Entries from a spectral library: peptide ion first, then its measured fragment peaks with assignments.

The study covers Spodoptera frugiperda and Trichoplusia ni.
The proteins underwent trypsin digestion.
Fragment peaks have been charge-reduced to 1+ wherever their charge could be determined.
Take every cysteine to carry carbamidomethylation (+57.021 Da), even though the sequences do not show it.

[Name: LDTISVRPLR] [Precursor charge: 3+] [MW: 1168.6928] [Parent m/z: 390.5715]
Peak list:
143.118 13,
144.065 14,
149.024 156,
157.133 17,
159.113 16,
167.034 26,
173.129 15,
175.119 126 (y1),
183.113 58,
187.144 145 (int TI-CO),
189.087 37 (int DT-CO),
199.071 11 (int DT-H2O),
201.124 93 (a2),
209.092 12,
215.139 24 (int TI),
217.082 39 (int DT),
229.119 54 (b2),
284.161 32,
312.156 32 (b3-H2O),
320.716 21 (y5++),
330.167 11 (b3),
343.215 10,
368.229 26 (y3-NH3),
385.256 104 (y3),
399.188 14,
412.264 15 (y7-NH3++),
456.294 10 (int ISVR),
498.305 11,
506.805 16,
507.300 16,
522.329 16,
524.332 72 (y4-NH3),
557.343 14,
571.356 24,
623.399 67 (y5-NH3),
667.426 46,
672.374 17,
685.431 37,
692.411 19,
710.432 424 (y6-NH3),
727.458 156 (y6),
739.480 35,
767.476 18,
823.513 63 (y7-NH3),
840.543 129 (y7),
854.510 46 (a8),
882.507 37 (b8),
897.563 70,
900.509 21,
923.578 50 (y8-H2O),
941.590 884 (y8),
1020.584 15,
1038.604 312 (y9-H2O),
1056.616 1000 (y9)
$$$$
Confidence: 0.99